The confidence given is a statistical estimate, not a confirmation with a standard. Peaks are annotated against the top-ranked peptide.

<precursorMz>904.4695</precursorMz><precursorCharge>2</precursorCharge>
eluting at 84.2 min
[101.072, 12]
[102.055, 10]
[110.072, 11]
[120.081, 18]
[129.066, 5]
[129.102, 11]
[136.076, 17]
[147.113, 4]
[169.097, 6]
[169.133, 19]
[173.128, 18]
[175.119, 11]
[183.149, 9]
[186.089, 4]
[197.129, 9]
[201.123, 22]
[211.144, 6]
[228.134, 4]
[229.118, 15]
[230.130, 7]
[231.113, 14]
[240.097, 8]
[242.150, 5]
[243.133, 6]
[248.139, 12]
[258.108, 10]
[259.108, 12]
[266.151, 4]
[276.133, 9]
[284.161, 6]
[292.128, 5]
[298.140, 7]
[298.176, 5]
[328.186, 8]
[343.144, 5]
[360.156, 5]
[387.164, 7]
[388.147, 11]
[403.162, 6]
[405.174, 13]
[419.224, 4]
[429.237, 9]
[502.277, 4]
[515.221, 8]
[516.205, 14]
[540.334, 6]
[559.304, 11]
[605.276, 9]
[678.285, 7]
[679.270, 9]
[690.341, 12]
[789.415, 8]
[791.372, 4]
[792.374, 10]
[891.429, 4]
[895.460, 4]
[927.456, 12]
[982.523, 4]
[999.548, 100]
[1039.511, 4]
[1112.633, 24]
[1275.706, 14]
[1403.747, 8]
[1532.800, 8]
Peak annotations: 101.072 a1 | 102.055 Imm-E | 120.081 Imm-F | 136.076 Imm-Y | 169.133 internal PV-CO | 175.119 y1 | 183.149 internal LP-CO | 197.129 internal PV | 211.144 internal LP | 240.097 internal EQ-H2O | 248.139 a2 | 258.108 internal EQ | 259.108 b2-NH3 | 276.133 b2 | 292.128 internal QY | 387.164 b3-H2O | 388.147 b3-NH3 | 405.174 b3 | 502.277 y4 | 515.221 b4-H2O | 516.205 b4-NH3 | 559.304 y5 | 678.285 b5-H2O | 679.270 b5-NH3 | 690.341 y6 | 789.415 y7 | 791.372 b6-H2O | 895.460 parent-H2O(2+) | 982.523 y9-NH3 | 999.548 y9 | 1112.633 y10 | 1275.706 y11 | 1403.747 y12 | 1532.800 y13
Peptide call: QFEQYLPLVMGPVMR, 99%
Modifications: none | Formula: C83H130N20O21S2 | Calculated monoisotopic mass: 1806.9161 Da | Mass error: +4.6 ppm | Share of listed intensity explained: 65% | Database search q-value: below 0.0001 | From protein: FI07923p (Karybeta3, Q9VN44) | Location: 619-633 | Observed mass: 1806.924 Da | Order taken from the database: Q1-F2, P7-L8, P12-M14

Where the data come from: Organism(s): Drosophila melanogaster. Enzymatic digestion was performed using trypsin. Fragmentation by HCD; spectra measured on Q Exactive.